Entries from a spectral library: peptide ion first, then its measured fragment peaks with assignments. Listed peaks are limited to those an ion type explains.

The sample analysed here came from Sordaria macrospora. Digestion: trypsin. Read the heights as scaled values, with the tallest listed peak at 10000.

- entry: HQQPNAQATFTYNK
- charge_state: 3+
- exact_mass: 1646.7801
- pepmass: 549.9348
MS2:
(120.080 1831) "imm F"
(129.102 3088) "y1-18"
(136.076 868) "imm Y"
(147.113 885) "y1"
(200.103 1111) "internal-AQ"
(212.103 2284) "internal-PN"
(226.118 1093) "internal-QP"
(244.130 887) "y2-17"
(261.156 2527) "y2"
(266.125 2905) "b2"
(283.140 2238) "internal-PNA"
(303.144 1829) "b5^2"
(338.661 3164) "b6^2"
(376.173 5366) "b3-18"
(377.158 781) "b3-17"
(394.181 10000) "b3"
(424.218 2876) "y3"
(525.267 4290) "y4"
(605.280 5347) "b5"
(648.317 728) "a6"
(672.334 3311) "y5"
(676.314 3389) "b6"
(773.384 4949) "y6"
(804.379 1550) "b7"
(826.414 1050) "y7-18"
(844.419 7192) "y7"
(875.406 813) "b8"
(955.450 1375) "y8-17"
(972.470 725) "y8"
//
P(correct): 0.99

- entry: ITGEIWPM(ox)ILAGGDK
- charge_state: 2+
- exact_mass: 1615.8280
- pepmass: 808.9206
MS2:
(159.091 1306) "imm W"
(187.144 2045) "a2"
(215.139 2693) "b2"
(254.150 1246) "b3-18"
(288.118 3413) "internal-TGE"
(373.208 1368) "a4"
(376.181 1091) "y4"
(383.190 920) "b4-18"
(401.203 5830) "b4"
(447.219 1689) "y5"
(560.299 1476) "y6"
(853.480 5996) "y9-64"
(917.475 10000) "y9"
(1039.556 3213) "y10-64"
(1103.560 1735) "y10"
//
P(correct): 0.99